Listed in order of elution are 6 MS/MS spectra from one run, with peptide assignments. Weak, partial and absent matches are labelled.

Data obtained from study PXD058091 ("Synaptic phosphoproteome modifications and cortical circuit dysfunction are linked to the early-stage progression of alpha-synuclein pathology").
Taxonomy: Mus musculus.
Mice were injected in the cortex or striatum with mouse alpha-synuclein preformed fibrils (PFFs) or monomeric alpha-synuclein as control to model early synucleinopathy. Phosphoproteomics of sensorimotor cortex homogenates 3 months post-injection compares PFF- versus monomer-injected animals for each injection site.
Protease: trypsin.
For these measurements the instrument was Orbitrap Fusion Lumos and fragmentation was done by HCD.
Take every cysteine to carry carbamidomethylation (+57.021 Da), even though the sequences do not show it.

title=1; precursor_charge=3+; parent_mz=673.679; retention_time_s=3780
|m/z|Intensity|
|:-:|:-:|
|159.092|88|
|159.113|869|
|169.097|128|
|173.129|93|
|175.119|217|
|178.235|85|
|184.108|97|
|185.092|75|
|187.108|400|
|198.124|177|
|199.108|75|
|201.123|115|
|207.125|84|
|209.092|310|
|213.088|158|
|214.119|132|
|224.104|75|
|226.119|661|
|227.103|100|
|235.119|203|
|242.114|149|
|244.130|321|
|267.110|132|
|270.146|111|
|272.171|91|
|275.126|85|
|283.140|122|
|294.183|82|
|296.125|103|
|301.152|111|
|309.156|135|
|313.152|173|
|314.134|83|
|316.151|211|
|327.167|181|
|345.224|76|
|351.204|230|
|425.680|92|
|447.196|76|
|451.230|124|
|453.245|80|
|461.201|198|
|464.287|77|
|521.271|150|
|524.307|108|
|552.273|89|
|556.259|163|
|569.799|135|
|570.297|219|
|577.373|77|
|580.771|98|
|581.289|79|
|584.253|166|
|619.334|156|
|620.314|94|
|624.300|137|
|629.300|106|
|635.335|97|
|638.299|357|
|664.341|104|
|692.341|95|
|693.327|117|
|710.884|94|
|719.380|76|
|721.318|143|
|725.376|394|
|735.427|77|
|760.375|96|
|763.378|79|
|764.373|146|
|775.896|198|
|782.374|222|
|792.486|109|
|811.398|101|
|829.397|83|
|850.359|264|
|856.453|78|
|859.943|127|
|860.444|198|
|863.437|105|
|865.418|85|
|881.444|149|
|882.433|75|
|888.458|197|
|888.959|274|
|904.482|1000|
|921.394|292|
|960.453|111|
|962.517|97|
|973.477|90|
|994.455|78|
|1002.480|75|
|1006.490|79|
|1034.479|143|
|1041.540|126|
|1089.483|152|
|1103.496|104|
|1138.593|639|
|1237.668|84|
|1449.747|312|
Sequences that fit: {"DKGPATPDVPHPDDLIGFK": "99%"}
Peaks accounted for: y8 at 904.482, b2-H2O at 226.119, y10 at 1138.593, y13 2+ at 725.376, b2 at 244.130, y13 at 1449.747, y17 2+ isotope at 888.959, y3 at 351.204, b8 at 782.374, b6 at 570.297, y14 2+ at 775.896, y16 2+ isotope at 860.444, y17 2+ at 888.458, internal-GPAT at 327.167, y11 2+ at 619.334, y9 2+ at 521.271, b9 at 881.444, y10 2+ at 569.799, y16 2+ at 859.943, y9 at 1041.540, b5-H2O at 451.230, b3-H2O at 283.140, b3 at 301.152, internal-PAT at 270.146, b17 2+ at 863.437, internal-TPD-H2O at 296.125, b2-NH3 at 227.103, y18 3+ at 635.335, b6-H2O at 552.273, y11 at 1237.668, internal-TPD at 314.134, y2 at 294.183, y4 at 464.287, y5 at 577.373

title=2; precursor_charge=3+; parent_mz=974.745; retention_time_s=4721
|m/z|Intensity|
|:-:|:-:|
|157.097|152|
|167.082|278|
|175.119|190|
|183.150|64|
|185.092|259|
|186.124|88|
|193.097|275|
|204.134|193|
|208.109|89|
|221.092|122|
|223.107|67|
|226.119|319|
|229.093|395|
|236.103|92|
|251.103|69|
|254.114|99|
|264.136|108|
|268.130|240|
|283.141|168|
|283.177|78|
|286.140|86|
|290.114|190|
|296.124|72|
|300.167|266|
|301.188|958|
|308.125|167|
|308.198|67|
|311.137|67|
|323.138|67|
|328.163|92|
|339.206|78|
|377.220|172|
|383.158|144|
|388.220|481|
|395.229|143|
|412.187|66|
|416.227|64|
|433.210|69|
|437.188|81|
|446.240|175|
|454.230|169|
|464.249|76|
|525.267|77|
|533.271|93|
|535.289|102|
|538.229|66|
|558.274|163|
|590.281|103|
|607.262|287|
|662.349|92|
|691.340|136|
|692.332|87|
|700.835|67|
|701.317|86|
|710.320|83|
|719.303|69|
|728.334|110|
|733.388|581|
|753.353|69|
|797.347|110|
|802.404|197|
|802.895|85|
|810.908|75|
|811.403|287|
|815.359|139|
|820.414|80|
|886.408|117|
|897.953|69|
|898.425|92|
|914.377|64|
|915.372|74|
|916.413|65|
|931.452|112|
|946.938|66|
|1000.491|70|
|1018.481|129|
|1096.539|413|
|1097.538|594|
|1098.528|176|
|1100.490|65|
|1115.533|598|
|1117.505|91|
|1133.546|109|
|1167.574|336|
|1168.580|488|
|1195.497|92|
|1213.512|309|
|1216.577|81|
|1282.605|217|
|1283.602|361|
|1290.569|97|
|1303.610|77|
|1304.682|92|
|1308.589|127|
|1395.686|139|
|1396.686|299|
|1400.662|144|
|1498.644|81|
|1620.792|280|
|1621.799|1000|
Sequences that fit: {"GYSYFTGSS[+79.9663]PPLSPSTPSES[+79.9663]PTFSPGK": "65%", "GYSYFTGS[+79.9663]SPPLSPSTPSES[+79.9663]PTFSPGK": "15%", "GYSYFTGSS[+79.9663]PPLSPSTPS[+79.9663]ESPTFSPGK": "10%"}
Peaks accounted for under the best match: y3 at 301.188, y11-H3PO4 at 1115.533, y7 at 733.388, y4 at 388.220, y11 at 1213.512, y11 2+ at 607.262, a2 at 193.097, internal-PST-H2O at 268.130, y8-H3PO4 at 802.404, y2 at 204.134, b3-H2O at 290.114, b3 at 308.125, y11-H3PO4 2+ at 558.274, y14-H3PO4 at 1400.662, internal-PPLS at 395.229, y10-H3PO4 at 1018.481, b2 at 221.092, y9-H3PO4 at 931.452, y5 at 535.289, y11-H2O at 1195.497, y2-H2O at 186.124, internal-PST at 286.140, y14 at 1498.644, y12-H3PO4 at 1216.577, y3-H2O at 283.177, y13-H3PO4 at 1303.610, b6 at 719.303, internal-PTFS at 433.210, y18-H3PO4 2+ at 897.953, internal-PPL at 308.198, y14-H3PO4 2+ at 700.835, internal-YFT at 412.187, y18 2+ at 946.938
Probable second peptide in the scan: GGNVPQLDAPISQFYADR, 2+, precursor 974.48. Ions: y1 at 175.119, b3 at 229.093, b4 at 328.163, y7 at 886.408, y9 at 1096.539, y10 at 1167.574, y11 at 1282.605, y12 at 1395.686, y14 at 1620.792

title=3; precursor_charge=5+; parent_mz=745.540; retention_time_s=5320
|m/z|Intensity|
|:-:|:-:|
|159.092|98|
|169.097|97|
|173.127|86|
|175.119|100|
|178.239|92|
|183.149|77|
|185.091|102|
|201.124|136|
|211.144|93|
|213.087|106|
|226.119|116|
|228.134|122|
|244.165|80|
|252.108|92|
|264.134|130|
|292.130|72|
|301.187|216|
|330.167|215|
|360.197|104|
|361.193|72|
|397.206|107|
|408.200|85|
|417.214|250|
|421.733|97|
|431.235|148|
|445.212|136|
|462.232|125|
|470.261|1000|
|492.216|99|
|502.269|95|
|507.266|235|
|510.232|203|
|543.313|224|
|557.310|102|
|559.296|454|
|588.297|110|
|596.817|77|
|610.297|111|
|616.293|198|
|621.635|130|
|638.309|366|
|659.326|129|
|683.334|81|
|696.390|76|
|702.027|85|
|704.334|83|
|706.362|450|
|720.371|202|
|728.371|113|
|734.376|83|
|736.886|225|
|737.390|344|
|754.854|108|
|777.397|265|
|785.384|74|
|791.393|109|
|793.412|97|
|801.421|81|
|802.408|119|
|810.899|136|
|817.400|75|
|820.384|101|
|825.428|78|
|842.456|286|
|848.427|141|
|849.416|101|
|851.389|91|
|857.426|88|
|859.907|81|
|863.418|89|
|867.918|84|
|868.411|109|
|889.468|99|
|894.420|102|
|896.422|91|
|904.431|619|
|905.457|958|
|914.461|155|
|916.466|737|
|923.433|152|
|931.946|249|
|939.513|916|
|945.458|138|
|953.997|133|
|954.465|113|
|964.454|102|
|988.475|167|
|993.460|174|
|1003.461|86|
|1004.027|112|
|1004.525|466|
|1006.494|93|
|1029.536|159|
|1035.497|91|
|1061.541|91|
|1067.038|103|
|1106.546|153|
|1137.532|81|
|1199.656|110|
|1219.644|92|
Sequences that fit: {"GHDLSPLASDILTNTSGSMDEGDDY[+79.9663]LPPTTPAVEK": "75%"}
Peaks accounted for: y9 2+ at 470.261, y9 at 939.513, y8 at 842.456, y5 at 543.313, b5 at 510.232, b7 at 720.371, b10 at 993.460, b11 at 1106.546, y7-NH3 at 728.371, b8 at 791.393, internal-PPTT at 397.206, b5-H2O at 492.216, y8 2+ at 421.733, b12 at 1219.644, y8-NH3 at 825.428
Probable second peptide in the scan: NHGVVMPDANKENTLNQLVGAAFGAAGQR, 4+, precursor 745.63. Ions: y1 at 175.119, b2 at 252.108, y3 at 360.197, b4 at 408.200, y4 at 431.235, y5 at 502.269, b5 at 507.266, y6 at 559.296, b6 at 638.309, y7 at 706.362, y8 at 777.397, y10 at 905.457, y11 at 1004.525

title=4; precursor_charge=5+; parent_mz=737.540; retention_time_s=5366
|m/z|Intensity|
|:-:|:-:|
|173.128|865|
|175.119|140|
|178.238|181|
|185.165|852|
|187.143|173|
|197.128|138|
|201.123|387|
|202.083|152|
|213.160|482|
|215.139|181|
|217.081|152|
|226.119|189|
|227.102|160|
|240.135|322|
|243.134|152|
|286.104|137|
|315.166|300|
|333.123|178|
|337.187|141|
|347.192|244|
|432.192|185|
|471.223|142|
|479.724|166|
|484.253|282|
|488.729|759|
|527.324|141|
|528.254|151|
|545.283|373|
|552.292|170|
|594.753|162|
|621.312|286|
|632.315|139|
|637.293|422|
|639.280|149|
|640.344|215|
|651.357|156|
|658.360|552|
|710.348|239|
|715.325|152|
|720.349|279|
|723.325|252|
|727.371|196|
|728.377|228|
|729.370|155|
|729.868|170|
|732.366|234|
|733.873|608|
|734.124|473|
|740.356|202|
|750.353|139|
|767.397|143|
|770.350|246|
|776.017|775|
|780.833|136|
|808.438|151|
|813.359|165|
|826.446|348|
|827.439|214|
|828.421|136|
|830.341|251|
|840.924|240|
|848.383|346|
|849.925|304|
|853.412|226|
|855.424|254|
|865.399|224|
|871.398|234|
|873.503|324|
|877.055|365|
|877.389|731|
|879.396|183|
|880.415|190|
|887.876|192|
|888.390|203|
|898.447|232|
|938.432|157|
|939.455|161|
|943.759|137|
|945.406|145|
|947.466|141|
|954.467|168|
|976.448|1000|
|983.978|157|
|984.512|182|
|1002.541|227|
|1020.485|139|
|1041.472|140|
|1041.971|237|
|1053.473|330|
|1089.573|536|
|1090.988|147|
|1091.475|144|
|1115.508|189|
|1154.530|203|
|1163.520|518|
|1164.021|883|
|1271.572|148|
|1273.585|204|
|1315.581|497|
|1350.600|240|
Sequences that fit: {"VILSNMVSISSEPFGHLVDDGDIS[+79.9663]DPEEHHAEK": "99%"}
Peaks accounted for: y8 at 976.448, y21-H3PO4 2+ isotope at 1164.021, a2 at 185.165, y8 2+ at 488.729, b6 at 658.360, y21-H3PO4 2+ at 1163.520, b2 at 213.160, y11-H3PO4 2+ at 637.293, b8-H2O at 826.446, b16 2+ at 849.925, internal-LSN at 315.166, y5 at 621.312, y4 at 484.253, y13-H3PO4 2+ at 723.325, y3 at 347.192, b16-H2O 2+ at 840.924, y19-H3PO4 2+ isotope at 1041.971, b6-H2O at 640.344, b8-NH3 at 827.439, y11-H3PO4 at 1273.585, y16-H3PO4 2+ at 887.876, internal-SNMV at 432.192, y7 at 879.396, internal-SNM at 333.123, internal-PFGHL at 552.292, y8-H2O 2+ at 479.724, internal-PFGHLV at 651.357, y23-H3PO4 2+ at 1271.572, y9 at 1091.475, b5 at 527.324, y19-H3PO4 2+ at 1041.472, y6 at 750.353, y14-H3PO4 2+ at 780.833

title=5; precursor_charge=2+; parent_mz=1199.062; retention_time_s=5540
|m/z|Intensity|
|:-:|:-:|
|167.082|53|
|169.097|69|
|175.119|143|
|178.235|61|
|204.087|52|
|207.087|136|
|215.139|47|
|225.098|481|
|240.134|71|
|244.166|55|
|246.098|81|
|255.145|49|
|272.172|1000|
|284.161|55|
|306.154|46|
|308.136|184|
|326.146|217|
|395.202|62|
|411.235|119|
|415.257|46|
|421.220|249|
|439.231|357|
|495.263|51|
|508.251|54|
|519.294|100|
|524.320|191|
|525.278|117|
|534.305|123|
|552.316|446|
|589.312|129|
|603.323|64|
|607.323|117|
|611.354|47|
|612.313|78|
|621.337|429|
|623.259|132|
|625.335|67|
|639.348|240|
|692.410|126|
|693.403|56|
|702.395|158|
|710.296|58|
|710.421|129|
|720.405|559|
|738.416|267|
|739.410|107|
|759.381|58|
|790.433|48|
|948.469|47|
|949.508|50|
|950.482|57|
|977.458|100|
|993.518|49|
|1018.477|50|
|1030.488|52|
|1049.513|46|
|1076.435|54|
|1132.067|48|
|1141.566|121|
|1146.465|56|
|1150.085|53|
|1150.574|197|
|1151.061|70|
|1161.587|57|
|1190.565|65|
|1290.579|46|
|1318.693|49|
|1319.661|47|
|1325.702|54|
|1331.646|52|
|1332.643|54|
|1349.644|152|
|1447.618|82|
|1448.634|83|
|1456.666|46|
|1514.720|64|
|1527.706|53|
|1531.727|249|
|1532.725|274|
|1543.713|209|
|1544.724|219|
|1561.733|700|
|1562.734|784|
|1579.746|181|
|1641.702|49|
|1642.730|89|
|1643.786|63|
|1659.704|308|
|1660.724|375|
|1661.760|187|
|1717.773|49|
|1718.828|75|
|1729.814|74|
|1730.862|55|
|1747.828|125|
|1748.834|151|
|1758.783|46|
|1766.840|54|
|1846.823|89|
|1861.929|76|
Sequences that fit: {"HSTLLSVPDSTLASMFSPSS[+79.9663]PR": "95%"}
Peaks accounted for: y2 at 272.172, y15-H3PO4 isotope at 1562.734, y15-H3PO4 at 1561.733, b7-H2O at 720.405, b2 at 225.098, b5 at 552.316, b6-H2O at 621.337, b4 at 439.231, y15 at 1659.704, b7 at 738.416, b4-H2O at 421.220, b6 at 639.348, b3 at 326.146, a5 at 524.320, b3-H2O at 308.136, y13-H3PO4 at 1349.644, y17-H3PO4 isotope at 1748.834, y1 at 175.119, b2-H2O at 207.087, y5 at 623.259, a7 at 710.421, y17-H3PO4 at 1747.828, b5-H2O at 534.305, a4 at 411.235, y5-H3PO4 at 525.278, y9-H3PO4 at 977.458, y13 at 1447.618, y6-H3PO4 at 612.313, prec-NH3 2+ at 1190.565, y7-H3PO4 at 759.381, y6 at 710.296, y11-H3PO4 at 1161.587, b9 at 950.482, y10 at 1146.465, internal-SVP at 284.161, prec-H3PO4 2+ at 1150.085, y15-H2O at 1641.702, y2-NH3 at 255.145, a6 at 611.354, internal-TL at 215.139, internal-STLL at 415.257, y16 at 1758.783

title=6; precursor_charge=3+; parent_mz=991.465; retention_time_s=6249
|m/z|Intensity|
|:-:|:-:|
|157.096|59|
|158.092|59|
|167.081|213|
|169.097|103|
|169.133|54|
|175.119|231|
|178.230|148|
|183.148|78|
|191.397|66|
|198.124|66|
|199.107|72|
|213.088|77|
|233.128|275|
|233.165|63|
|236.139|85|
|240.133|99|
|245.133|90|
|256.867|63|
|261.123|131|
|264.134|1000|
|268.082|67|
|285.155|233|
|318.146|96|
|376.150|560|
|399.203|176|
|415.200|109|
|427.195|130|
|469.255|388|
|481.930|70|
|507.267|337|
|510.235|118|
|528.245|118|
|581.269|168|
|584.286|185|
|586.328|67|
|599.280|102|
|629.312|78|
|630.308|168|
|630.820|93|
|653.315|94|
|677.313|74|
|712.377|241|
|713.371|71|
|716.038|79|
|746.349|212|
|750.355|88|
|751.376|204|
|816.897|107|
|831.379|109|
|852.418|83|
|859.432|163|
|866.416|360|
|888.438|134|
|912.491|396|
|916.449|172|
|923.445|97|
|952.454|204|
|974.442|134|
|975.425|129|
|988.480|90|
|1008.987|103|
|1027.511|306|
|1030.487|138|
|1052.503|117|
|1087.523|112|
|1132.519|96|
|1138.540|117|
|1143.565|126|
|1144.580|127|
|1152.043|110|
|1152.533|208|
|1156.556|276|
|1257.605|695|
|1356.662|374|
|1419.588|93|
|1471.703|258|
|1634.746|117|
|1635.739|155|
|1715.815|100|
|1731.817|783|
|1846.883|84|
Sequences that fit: {"S[+79.9663]PPYTAFLGNLPYDVTEDSIKDFFR": "95%"}
Peaks accounted for: b3-H3PO4 at 264.134, y14 at 1731.817, y10 at 1257.605, internal-PYD at 376.150, y7 at 912.491, y3 at 469.255, y11 at 1356.662, y14 2+ at 866.416, y8 at 1027.511, y9 at 1156.556, internal-PY-CO at 233.128, y12 at 1471.703, y5 at 712.377, internal-LGN at 285.155, y1 at 175.119, b2-H3PO4 at 167.081, b7-H3PO4 at 746.349, y4 at 584.286, b9-H3PO4 at 916.449, b8-H3PO4 at 859.432, y13 isotope at 1635.739, b10-H3PO4 at 1030.487, internal-PY at 261.123, b4-H3PO4 at 427.195, b11-H3PO4 at 1143.565, b5-H3PO4 at 528.245, y13 at 1634.746, y9-H2O at 1138.540, b6-H3PO4 at 599.280, y10 2+ at 629.312, y1-NH3 at 158.092